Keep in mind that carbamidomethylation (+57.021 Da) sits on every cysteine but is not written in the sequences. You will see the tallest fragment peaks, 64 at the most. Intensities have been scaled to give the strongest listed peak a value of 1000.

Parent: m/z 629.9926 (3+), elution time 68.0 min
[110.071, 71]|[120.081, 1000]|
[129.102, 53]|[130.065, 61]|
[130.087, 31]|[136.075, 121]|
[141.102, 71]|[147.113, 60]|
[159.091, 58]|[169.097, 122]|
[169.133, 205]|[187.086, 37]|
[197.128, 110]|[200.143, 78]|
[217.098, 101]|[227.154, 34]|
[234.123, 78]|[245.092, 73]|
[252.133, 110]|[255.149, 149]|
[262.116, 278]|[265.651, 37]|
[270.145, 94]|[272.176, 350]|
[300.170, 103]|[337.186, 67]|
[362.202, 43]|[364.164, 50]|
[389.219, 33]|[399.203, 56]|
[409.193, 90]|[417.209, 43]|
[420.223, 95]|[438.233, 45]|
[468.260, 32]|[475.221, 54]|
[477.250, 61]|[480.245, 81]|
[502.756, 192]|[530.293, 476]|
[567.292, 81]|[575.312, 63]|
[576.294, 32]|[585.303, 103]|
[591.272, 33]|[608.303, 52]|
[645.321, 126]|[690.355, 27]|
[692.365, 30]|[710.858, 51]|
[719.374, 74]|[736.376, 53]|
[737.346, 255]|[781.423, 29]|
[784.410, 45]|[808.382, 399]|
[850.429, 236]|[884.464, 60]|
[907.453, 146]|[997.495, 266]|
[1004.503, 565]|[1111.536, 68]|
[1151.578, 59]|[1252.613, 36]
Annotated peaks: 120.081 imm(F) | 129.102 y(1)-H2O | 130.087 y(1)-NH3 | 136.075 imm(Y) | 141.102 int PA-CO | 147.113 y(1) | 159.091 imm(W) | 169.097 int PA | 169.133 int PV-CO | 197.128 int PV | 252.133 int PAT-H2O | 265.651 y(6)^2 | 270.145 int PAT | 272.176 a(2) | 300.170 b(2) | 337.186 int PAPA | 362.202 y(4) | 438.233 int PAPAT | 468.260 b(4) | 475.221 int PVYD | 502.756 y(10)^2 | 530.293 y(6) | 576.294 y(11)^2 | 585.303 int PAPATF | 645.321 y(7) | 710.858 y(14)^2 | 808.382 y(8) | 884.464 b(8) | 907.453 y(9) | 1004.503 y(10) | 1151.578 y(11) | 1252.613 y(12)
First choice: WLPAPATFPVYDPASGAK
Match confidence: firm, 99%
Modifications: none; Chemical formula: C91H130N20O24; Monoisotopic mass: 1886.9567 Da; Matched intensity: 64%; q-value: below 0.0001; Species: Mus musculus; Neutral mass: 1886.956 Da
Another precursor seems to contribute: FNFLEQAFDK, charge 2, m/z 629.81; its peaks: 262.116 b(2) | 480.245 y(4) | 608.303 y(5) | 737.346 y(6) | 850.429 y(7) | 997.495 y(8) | 1111.536 y(9)

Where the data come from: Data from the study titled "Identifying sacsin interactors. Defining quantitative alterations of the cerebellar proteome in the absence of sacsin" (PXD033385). Species in the dataset: Homo sapiens and Mus musculus. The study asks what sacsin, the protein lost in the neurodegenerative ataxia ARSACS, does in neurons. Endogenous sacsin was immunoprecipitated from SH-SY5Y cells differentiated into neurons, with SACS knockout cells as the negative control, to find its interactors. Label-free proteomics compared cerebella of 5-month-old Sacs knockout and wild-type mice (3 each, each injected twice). Mouse cerebellum lysed in 8 M urea, in-solution trypsin digestion, label-free nLC-ESI-MS/MS on Orbitrap Exploris 480; sacsin immunoprecipitation eluates from differentiated SH-SY5Y cells analysed on Q Exactive HF. Sample conditions: strain: C57BL/6; material: cerebellum; genotype: Sacs knockout; extract: whole tissue lysate (8 M urea); method: Orbitrap Exploris 480. Cleavage enzyme: trypsin. The method of fragmentation was HCD.